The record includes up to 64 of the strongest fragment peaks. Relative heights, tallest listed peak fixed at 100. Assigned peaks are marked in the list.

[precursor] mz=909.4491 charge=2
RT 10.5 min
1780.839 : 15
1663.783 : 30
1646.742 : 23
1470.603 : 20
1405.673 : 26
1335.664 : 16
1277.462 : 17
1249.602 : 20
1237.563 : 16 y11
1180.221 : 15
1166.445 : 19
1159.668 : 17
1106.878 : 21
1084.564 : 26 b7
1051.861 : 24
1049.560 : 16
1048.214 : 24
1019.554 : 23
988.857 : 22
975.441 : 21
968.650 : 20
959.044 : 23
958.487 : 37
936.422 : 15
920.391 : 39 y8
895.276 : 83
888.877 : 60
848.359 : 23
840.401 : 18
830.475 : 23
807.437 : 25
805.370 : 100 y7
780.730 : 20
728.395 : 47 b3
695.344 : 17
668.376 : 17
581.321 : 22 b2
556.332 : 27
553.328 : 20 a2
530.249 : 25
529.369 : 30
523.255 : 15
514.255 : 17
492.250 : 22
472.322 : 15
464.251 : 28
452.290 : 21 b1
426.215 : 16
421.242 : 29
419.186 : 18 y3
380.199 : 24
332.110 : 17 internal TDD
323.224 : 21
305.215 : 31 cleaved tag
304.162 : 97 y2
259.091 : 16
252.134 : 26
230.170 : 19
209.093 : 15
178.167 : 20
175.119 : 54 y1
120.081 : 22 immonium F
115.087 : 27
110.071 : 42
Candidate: (tmtpro)-FEFIGDAVTDDER (0.99)
Formula: C74[13C]7H121N17[15N]2O28
Monoisotopic mass: 1816.8804 Da
Share of listed intensity explained: 31%
Protein match: Rho GTPase-activating protein 10 (ARHGAP10, A1A4S6)
Position in protein: 69-81
Species: Homo sapiens
Neutral mass: 1816.884 Da
Stretches of unproven order: I4-G5, V8-D10

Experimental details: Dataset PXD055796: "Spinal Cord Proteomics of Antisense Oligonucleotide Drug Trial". In terms of species, the sample is from Homo sapiens. Experimental condition: run type: fraction series; material: spinal cord tissue; extract: high-pH reversed-phase peptide fraction; fraction: 55. Proteins were digested with trypsin. Spectra were acquired by HCD fragmentation; the instrument was Orbitrap Astral.